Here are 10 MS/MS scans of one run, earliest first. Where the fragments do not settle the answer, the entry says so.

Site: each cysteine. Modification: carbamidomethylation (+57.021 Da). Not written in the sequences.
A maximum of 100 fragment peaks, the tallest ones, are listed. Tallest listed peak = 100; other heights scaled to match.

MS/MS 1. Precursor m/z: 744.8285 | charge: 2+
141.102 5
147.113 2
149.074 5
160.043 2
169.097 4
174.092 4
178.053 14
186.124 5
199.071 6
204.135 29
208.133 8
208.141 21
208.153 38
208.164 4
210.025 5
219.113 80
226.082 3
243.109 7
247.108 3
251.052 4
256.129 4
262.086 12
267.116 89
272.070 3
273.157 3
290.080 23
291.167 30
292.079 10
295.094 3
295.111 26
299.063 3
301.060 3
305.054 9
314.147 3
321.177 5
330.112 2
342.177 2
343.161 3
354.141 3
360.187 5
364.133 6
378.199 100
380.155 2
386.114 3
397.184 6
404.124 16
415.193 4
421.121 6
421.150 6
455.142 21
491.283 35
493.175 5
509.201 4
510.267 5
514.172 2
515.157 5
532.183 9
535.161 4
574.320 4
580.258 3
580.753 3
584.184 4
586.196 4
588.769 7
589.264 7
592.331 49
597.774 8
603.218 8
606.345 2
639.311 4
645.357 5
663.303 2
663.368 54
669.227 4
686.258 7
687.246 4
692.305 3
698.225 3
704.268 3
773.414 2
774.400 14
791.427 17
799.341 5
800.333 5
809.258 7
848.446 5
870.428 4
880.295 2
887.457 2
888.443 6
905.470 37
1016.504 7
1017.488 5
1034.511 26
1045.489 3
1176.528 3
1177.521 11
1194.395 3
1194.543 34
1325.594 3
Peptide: not identified

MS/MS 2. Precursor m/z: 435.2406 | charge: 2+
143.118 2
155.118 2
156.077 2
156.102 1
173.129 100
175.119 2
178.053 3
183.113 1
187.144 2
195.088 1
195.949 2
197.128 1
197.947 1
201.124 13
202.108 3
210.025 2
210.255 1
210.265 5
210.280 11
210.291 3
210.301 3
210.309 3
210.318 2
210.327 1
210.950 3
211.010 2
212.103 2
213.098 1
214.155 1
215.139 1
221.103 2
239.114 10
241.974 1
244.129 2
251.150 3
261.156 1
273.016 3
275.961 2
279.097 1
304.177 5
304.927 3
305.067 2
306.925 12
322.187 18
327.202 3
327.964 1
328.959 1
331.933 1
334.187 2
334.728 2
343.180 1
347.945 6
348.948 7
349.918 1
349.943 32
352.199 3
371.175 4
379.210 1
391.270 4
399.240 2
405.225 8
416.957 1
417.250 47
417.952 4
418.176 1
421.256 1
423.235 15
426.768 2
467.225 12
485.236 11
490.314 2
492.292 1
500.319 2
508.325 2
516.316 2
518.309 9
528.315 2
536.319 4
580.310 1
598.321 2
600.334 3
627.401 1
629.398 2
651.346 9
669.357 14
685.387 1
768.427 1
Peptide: TVAIHTLD
Probability correct: 0.98
Mods: none | Intensity explained: 43% | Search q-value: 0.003 | From protein: Complement C3 (C3, P01027) | Protein positions: 941-948
Interpreted peaks:
485.236  y4
598.321  y5 +I
669.357  y6 +A
768.427  y7 +V
201.124  b2 +TV
467.225  y4-H2O
580.310  y5-H2O
651.346  y6-H2O
183.113  b2-H2O
173.129  a2
322.187  internal-AIH
334.187  internal-IHT-H2O
352.199  internal-IHT
421.256  internal-VAIH
423.235  internal-AIHT

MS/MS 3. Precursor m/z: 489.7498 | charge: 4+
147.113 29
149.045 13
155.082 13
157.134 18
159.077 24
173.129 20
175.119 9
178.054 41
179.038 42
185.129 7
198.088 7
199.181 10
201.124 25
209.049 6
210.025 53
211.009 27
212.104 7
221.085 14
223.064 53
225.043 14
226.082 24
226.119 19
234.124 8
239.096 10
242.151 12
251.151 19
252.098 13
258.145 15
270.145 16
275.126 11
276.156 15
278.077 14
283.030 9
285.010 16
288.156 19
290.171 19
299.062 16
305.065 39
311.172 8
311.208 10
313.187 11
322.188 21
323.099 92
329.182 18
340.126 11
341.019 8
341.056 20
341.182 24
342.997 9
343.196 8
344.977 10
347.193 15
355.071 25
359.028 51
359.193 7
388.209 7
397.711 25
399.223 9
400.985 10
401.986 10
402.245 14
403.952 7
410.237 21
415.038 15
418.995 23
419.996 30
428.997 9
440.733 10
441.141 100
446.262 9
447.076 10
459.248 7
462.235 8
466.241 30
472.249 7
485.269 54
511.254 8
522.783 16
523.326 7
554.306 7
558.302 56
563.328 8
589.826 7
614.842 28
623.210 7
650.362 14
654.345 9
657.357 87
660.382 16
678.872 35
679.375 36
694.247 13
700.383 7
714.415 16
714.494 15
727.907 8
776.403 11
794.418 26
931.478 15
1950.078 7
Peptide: D(-18.01)QNYPGAIAIHHPNVAEK
Probability correct: 0.85
Mods: dehydration on D1 | Intensity explained: 40% | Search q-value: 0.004 | From protein: Protease 1 (P15636) | Protein positions: 343-360
Interpreted peaks:
147.113  y1 +K
276.156  y2 +E
347.193  y3 +A
446.262  y4 +V
657.357  y6 +PN
329.182  y6^2
794.418  y7 +H
397.711  y7^2
931.478  y8 +H
466.241  y8^2
522.783  y9^2 +I
558.302  y10^2 +A
614.842  y11^2 +I
650.362  y12^2 +A
678.872  y13^2 +G
485.269  y14^3 +P
226.082  b2 +D(-18.01)Q
340.126  b3 +N
258.145  y2-H2O
776.403  y7-H2O
323.099  b3-NH3
198.088  a2
226.119  internal-PGA
242.151  internal-GAI
311.172  internal-PNV
313.187  internal-GAIA
322.188  internal-AIH
388.209  internal-IHH
410.237  internal-PGAIA
459.248  internal-AIHH
511.254  internal-PNVAE
523.326  internal-PGAIAI
679.375  y13^2 iso1

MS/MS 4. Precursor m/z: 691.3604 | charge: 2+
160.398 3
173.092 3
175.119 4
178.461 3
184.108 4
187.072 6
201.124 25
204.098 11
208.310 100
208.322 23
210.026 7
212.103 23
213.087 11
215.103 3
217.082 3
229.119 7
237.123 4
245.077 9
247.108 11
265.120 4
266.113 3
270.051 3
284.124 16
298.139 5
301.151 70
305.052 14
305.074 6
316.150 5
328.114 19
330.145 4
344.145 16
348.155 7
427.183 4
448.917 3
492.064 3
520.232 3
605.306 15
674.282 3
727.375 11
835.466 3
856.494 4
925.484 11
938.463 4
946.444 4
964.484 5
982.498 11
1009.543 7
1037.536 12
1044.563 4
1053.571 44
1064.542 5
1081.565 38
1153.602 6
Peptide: DLDINRPGTVPNA
Probability correct: 0.99
Mods: none | Intensity explained: 45% | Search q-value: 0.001 | From protein: Protein NDRG4 (Ndrg4, Q8BTG7) | Protein positions: 210-222
Interpreted peaks:
204.098  y2 +NA
301.151  y3 +P
925.484  y9
1153.602  y11 +DI
229.119  b2 +DL
344.145  b3 +D
727.375  b6 +INR
982.498  b9 +PGT
1081.565  b10 +V
187.072  y2-NH3
284.124  y3-NH3
964.484  b9-H2O
1064.542  b10-NH3
201.124  a2
316.150  a3
1053.571  a10

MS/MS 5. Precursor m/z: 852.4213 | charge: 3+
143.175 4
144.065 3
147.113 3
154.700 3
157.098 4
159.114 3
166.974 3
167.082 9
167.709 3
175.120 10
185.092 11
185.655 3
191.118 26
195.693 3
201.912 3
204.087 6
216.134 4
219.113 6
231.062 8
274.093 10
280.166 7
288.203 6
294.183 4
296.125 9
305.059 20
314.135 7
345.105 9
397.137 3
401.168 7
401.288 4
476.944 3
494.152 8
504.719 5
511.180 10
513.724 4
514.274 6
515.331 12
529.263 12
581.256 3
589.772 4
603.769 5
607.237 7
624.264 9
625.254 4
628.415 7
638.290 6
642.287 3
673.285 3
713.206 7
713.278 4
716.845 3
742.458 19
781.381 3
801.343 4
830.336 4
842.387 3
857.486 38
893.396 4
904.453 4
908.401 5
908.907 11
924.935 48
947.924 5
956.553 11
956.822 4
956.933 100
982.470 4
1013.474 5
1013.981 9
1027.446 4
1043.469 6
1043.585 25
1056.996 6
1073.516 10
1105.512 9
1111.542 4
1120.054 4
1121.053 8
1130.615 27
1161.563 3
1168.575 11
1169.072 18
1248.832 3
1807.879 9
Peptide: AFPSESKPSESNYSSVDNLNLLR isolated at M+1
Probability correct: 0.99
Mods: none | Intensity explained: 38% | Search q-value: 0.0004 | From protein: Secretogranin-3 (Scg3, P47867) | Protein positions: 60-82
Interpreted peaks:
175.120  y1 +R
288.203  y2 +L
401.288  y3 +L
515.331  y4 +N
628.415  y5 +L
742.458  y6 +N
857.486  y7 +D
956.553  y8 +V
1043.585  y9 +S
1130.615  y10 +S
1807.879  y16
904.453  y16^2
1120.054  y20^2
1168.575  y21^2 +P
219.113  b2 +AF
1111.542  y20-NH3^2
1043.469  b10-NH3
191.118  a2
296.125  internal-PSE-H2O
314.135  internal-PSE
401.168  internal-PSES
529.263  internal-PSESK
1169.072  y21^2 iso1

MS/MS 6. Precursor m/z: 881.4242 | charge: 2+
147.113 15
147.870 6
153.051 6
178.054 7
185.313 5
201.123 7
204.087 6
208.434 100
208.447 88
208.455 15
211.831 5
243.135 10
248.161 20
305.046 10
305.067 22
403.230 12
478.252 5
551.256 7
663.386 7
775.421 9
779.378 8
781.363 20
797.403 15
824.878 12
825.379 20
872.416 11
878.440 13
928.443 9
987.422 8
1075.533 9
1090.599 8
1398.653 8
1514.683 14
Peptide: ISYGNDALMPSLTETK with a sodium ion in place of a proton (+21.982 Da) (unlocalised)
Probability correct: 0.90
From protein: Amyloid-beta precursor protein (App, P12023) | Protein positions: 586-601
Interpreted peaks:
147.113  y1 +K
248.161  y2 +T
478.252  y4 +TE
775.421  y7 +PSL
1398.653  y13
781.363  y14^2 +Y
824.878  y15^2 +S
201.123  b2 +IS
987.422  b9
1514.683  b14
872.416  prec-H2O^2
825.379  y15^2 iso1

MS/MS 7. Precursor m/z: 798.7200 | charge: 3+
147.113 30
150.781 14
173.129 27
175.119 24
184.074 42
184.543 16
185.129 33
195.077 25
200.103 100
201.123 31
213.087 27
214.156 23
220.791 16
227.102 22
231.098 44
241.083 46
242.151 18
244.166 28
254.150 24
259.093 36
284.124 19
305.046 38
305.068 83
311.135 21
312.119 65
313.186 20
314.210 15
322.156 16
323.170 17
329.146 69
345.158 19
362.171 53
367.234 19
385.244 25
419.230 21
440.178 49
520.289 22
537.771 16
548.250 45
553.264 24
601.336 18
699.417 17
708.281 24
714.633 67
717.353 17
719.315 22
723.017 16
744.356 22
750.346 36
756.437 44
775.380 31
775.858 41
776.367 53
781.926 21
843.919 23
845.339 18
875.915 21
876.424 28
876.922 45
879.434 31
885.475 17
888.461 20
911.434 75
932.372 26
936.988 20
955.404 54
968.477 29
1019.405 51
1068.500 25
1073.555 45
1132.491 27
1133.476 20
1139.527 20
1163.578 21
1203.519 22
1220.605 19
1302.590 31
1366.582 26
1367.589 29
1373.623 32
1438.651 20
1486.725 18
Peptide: EEAQLATVLAYALSSHCPEM(+15.99)R isolated at M+2
Probability correct: 0.98
Mods: oxidation on M20 | Intensity explained: 46% | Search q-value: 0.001 | From protein: Beta-1,4-glucuronyltransferase 1 (B4gat1, Q8BWP8) | Protein positions: 130-150
Interpreted peaks:
175.119  y1 +R
322.156  y2 +M(+15.99)
548.250  y4 +PE
708.281  y5 +C
845.339  y6 +H
932.372  y7 +S
1019.405  y8 +S
1132.491  y9 +L
1203.519  y10 +A
1366.582  y11 +Y
719.315  y12^2 +A
775.858  y13^2 +L
875.915  y15^2 +TV
911.434  y16^2 +A
259.093  b2 +EE
955.404  y8-CH4SO
1139.527  y10-CH4SO
1302.590  y11-CH4SO
1373.623  y12-CH4SO
843.919  y15-CH4SO^2
879.434  y16-CH4SO^2
241.083  b2-H2O
312.119  b3-H2O
440.178  b4-H2O
553.264  b5-H2O
231.098  a2
311.135  internal-EAQ-H2O
313.186  internal-AQL
314.210  internal-TVL
329.146  internal-EAQ
385.244  internal-LATV
419.230  internal-LAYA
876.424  y15^2 iso1
876.922  y15^2 iso2
1367.589  y11 iso1

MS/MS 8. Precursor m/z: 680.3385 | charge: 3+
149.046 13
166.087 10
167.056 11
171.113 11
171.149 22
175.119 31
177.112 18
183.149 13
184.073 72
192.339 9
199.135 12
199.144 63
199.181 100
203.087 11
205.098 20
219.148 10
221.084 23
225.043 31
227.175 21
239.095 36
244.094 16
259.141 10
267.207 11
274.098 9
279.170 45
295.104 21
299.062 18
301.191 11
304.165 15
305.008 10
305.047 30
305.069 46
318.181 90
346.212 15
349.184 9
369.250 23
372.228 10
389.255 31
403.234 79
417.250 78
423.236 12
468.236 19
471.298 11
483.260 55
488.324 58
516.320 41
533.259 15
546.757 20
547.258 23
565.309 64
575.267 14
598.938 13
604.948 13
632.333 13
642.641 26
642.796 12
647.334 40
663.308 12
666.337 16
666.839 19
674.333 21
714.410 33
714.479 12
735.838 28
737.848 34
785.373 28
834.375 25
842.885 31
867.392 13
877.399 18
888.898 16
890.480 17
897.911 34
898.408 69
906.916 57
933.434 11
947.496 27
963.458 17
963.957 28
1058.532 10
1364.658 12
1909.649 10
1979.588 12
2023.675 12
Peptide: LIQDVWGIEGPIDAAFTR with a potassium ion in place of a proton (+37.956 Da) (unlocalised)
Probability correct: 0.90
From protein: Vitronectin (Vtn, P29788) | Protein positions: 194-211
Interpreted peaks:
175.119  y1 +R
423.236  y3 +FT
565.309  y5 +AA
890.480  y8 +PID
947.496  y9 +G
642.796  y12^2 +GIE(+37.96)
735.838  y13^2 +W
785.373  y14^2 +V
842.885  y15^2 +D
906.916  y16^2 +Q
604.948  y16^3
963.458  y17^2 +I
642.641  y17^3
227.175  b2 +LI
259.141  y2-NH3
663.308  y6-NH3
834.375  y15-NH3^2
897.911  y16-H2O^2
898.408  y16-NH3^2
199.181  a2
674.333  prec-H2O^3
963.957  y17^2 iso1

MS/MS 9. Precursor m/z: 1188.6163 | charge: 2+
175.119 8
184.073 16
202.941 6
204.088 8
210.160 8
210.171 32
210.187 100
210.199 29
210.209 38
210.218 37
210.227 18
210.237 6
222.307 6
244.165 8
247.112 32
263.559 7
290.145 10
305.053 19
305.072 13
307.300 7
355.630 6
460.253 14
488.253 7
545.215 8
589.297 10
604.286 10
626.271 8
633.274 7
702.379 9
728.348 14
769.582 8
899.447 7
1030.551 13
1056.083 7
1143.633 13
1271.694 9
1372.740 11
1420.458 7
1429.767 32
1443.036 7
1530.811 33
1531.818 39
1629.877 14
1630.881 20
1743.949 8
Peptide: SDVTETLVTGTQLSQLIEGLDR isolated at M+1
Probability correct: 0.90
Mods: none | Intensity explained: 35% | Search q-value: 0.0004 | From protein: Neogenin (Neo1, P97798) | Protein positions: 711-732
Interpreted peaks:
175.119  y1 +R
290.145  y2 +D
460.253  y4 +GL
589.297  y5 +E
702.379  y6 +I
1030.551  y9 +SQL
1143.633  y10 +L
1271.694  y11 +Q
1372.740  y12 +T
1429.767  y13 +G
1530.811  y14 +T
1629.877  y15 +V
633.274  b6
728.348  b7-H2O
1531.818  y14 iso1
1630.881  y15 iso1

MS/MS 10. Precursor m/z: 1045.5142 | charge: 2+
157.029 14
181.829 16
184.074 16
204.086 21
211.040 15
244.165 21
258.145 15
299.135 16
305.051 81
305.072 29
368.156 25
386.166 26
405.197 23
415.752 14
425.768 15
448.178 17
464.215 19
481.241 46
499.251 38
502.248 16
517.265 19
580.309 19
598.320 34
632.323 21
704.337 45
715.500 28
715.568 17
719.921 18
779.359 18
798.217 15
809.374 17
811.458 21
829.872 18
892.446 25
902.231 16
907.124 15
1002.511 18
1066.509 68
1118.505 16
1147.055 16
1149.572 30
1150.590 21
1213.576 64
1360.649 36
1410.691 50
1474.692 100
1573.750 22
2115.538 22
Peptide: SAGTSLVNFFSSLM(+15.99)NLEEK
Probability correct: 0.99
Mods: oxidation on M14 | Intensity explained: 48% | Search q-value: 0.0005 | From protein: Apolipoprotein A-II (Apoa2, P09813) | Protein positions: 78-96
Interpreted peaks:
405.197  y3 +EEK
632.323  y5 +NL
779.359  y6 +M(+15.99)
892.446  y7 +L
1066.509  y9 +SS
1213.576  y10 +F
1360.649  y11 +F
1474.692  y12 +N
1573.750  y13 +V
517.265  b6
258.145  y2-H2O
1002.511  y9-CH4SO
1149.572  y10-CH4SO
1410.691  y12-CH4SO
299.135  b4-H2O
386.166  b5-H2O
499.251  b6-H2O
598.320  b7-H2O

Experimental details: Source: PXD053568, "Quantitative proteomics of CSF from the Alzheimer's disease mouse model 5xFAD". Origin (species): Mus musculus. Sample details: material: cerebrospinal fluid. Proteins were digested with trypsin. Data were collected with HCD fragmentation on Q Exactive HF.